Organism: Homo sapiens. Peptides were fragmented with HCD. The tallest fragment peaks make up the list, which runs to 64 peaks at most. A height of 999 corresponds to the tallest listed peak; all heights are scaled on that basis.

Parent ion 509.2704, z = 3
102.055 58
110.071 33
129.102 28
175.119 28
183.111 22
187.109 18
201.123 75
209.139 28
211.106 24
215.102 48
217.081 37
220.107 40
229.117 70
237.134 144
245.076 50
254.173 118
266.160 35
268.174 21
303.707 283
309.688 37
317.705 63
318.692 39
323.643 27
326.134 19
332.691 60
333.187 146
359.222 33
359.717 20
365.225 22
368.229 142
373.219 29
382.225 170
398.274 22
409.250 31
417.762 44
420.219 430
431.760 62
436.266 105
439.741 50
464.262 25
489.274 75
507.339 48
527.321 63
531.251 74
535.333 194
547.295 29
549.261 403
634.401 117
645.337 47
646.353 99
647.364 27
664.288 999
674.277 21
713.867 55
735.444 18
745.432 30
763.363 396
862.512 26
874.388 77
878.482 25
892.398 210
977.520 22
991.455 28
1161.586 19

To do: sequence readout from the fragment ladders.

The precursor is at m/z 509.2704, its charge is 3+, and its neutral mass is 1524.789 Da.

y ladder, starting at 19.018 for water plus a proton, read from the C-terminus:
y1 175.119: +156.101 = R
y3 333.187: +158.068 = a gap that may be A + S, or G + T (this step gives no order)
y4 420.219: +87.032 = S
y5 549.261: +129.042 = E
y6 664.288: +115.027 = D
y7 763.363: +99.075 = V
y8 892.398: +129.035 = E
Subtract the last y ion from the whole peptide (MH+): 633.40 = a gap of unknown composition

Here is the b series, read from the N-terminus and starting from a proton (1.007):
b2 237.134: +236.127 = a gap that may be H + V (this step gives no order)
b3 365.225: +128.091 = K
b4 436.266: +71.041 = A
b5 535.333: +99.067 = V
b6 634.401: +99.068 = V
b8 862.512: +228.111 = a gap that may be D + L/I, or E + V, or M + P (this step gives no order)

These singly charged ions give only part of the sequence: <gap 236.127>KAVVEVDES<gap 158.068>R.

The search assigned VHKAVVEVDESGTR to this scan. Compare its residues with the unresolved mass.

- VH: calculated 236.127, observed 236.127
- GT: calculated 158.069, observed 158.068
Peptide mass: 1524.790 Da (calculated).

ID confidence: 0.99
Peak identities: 664.288 is y6+, 420.219 is y4+, 549.261 is y5+, 763.363 is y7+, 892.398 is y8+, 535.333 is b5+, 382.225 is b7++, 333.187 is y3+, 237.134 is b2+, 634.401 is b6+, 436.266 is b4+, 874.388 is y8-H2O+, 489.274 is b9++, 201.123 is internal VE-CO, 531.251 is y5-H2O+, 229.117 is internal VE, 317.705 is b6++, 431.760 is b8++, 102.055 is immonium E, 713.867 is y13++, 245.076 is internal DE, 215.102 is internal VD, 507.339 is a5+, 645.337 is y12++, 217.081 is internal ES, 266.160 is internal HK, 110.071 is immonium H, 745.432 is b7-H2O+, 373.219 is b7-H2O++, 175.119 is y1+, 209.139 is a2+, 323.643 is y6-H2O++, 862.512 is b8+, 211.106 is internal VE-H2O, 365.225 is b3+, 398.274 is internal KAVV, 268.174 is b5++, 187.109 is internal VD-CO